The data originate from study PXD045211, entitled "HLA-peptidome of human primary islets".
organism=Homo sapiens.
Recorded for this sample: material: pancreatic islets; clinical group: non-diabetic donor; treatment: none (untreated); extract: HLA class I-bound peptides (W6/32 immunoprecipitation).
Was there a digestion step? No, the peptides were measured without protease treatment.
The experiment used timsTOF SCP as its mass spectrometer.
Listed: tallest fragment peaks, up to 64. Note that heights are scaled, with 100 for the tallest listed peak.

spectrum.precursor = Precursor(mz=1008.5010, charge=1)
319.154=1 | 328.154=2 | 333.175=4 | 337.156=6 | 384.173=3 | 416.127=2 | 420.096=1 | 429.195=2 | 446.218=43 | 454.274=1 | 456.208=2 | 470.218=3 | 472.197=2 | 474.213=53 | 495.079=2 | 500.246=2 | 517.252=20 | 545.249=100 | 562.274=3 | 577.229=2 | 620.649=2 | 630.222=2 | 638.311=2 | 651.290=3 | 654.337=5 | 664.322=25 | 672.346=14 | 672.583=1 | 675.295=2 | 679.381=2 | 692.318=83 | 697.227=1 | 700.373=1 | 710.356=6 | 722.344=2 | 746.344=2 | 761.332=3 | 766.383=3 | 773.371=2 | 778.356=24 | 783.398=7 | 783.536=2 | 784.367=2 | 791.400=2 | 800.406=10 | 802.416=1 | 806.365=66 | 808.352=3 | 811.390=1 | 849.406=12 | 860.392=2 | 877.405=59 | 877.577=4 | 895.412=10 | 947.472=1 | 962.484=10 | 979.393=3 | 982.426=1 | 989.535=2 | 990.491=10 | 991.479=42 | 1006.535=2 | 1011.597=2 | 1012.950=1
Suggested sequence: (pyro)-QPQHAFNAL (prob. 0.99)
Mods: cyclisation to pyroglutamate on the N-terminus | Molecular formula: C46H65N13O13 | Monoisotopic mass: 1007.4825 Da | Share of listed intensity explained: 81% | Protein: Cbp/p300-interacting transactivator 2 (CITED2, Q99967) | Protein positions: 43-51 | Protein's organism: Homo sapiens | Neutral mass: 1007.494 Da | Stretches of unproven order: Q1-P2
Peak identities: b5 = 545.249 | b6 = 692.318 | b7 = 806.365 | b8 = 877.405 | b4 = 474.213 | a4 = 446.218 | parent-17 = 991.479 | a6 = 664.322 | a5 = 517.252 | y6 = 672.346 | a8 = 849.406 | parent-18 = 990.491 | y7 = 800.406 | y7-17 = 783.398 | b3 = 337.156 | int HAFN = 470.218 | b6-17 = 675.295 | b4-18 = 456.208 | b8-17 = 860.392